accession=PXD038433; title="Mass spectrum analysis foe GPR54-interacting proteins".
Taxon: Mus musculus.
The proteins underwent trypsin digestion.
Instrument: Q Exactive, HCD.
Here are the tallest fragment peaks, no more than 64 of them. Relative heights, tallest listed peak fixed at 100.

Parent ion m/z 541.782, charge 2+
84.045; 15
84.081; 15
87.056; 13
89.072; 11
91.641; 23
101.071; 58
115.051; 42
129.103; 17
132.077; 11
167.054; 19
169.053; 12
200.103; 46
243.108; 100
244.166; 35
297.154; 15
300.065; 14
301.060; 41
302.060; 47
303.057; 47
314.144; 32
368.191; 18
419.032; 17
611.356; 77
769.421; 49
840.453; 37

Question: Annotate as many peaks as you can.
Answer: 243.11 [b2], 611.36 [y6], 101.07 [imm Q], 769.42 [y8], 200.10 [internal QA], 115.05 [b1], 840.45 [y9], 244.17 [y2], 314.14 [b3], 368.19 [internal APAQ], 129.10 [y1-H2O], 297.15 [internal PAQ], 84.08 [imm K-NH3], 84.05 [imm Q-NH3], 87.06 [a1]

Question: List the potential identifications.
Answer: [Carbamyl]-AQASAPAQAPK (fairly confident, 85%)

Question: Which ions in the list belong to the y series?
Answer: y2, y6, y8 and y9.